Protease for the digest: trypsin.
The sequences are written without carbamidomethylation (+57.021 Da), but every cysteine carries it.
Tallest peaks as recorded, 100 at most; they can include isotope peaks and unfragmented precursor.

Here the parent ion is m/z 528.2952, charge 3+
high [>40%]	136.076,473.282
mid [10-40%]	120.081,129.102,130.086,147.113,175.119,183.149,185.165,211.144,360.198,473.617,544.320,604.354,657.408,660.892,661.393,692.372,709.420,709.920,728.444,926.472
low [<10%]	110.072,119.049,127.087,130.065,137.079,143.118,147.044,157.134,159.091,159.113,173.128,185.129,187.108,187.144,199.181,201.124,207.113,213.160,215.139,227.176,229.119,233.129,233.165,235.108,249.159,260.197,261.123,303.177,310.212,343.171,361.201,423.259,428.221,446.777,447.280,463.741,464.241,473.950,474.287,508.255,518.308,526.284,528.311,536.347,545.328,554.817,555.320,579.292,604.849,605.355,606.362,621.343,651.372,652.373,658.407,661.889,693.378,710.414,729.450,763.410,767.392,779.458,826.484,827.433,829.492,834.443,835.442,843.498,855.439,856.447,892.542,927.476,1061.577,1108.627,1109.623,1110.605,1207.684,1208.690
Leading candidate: unassigned
Precursor neutral mass: 1581.864 Da